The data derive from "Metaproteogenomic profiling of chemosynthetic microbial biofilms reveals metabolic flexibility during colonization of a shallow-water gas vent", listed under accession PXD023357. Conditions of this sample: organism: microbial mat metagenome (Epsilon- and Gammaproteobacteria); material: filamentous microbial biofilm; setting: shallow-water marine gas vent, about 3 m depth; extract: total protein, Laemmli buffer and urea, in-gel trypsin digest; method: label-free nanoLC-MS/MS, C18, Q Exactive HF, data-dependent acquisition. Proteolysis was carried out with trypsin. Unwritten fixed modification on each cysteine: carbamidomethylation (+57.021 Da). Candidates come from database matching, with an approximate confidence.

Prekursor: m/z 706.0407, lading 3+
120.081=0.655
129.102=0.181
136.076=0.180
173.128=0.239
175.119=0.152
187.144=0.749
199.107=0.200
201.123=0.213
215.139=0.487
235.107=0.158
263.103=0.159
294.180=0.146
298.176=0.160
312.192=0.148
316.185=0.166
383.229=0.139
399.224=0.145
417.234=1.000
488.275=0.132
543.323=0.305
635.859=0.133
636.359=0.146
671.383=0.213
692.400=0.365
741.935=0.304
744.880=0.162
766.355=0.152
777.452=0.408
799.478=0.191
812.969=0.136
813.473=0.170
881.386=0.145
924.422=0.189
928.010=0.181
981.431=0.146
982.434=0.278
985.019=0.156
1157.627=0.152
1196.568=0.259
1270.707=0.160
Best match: FDDNAAVIIDDKKQPIGTR
Match confidence: very strong
Chemical formula: C92H150N26O31
Monoisotopic mass: 2115.0960 Da
Precursor mass error: +2.0 ppm
Intensity explained: 41%
Bonds covered: 12 of 18
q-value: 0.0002
Stretches of unproven order: D3-N4, D10-K12, P15-T18
Peak labels:
120.081 immonium F
777.452 y14++
692.400 y12++
543.323 y5
741.935 y13++
671.383 y6
799.478 y7
813.473 y15++ isotope
1270.707 y11
263.103 b2
235.107 a2
985.019 y18++
1157.627 y10
175.119 y1
636.359 y11++ isotope
812.969 y15++
635.859 y11++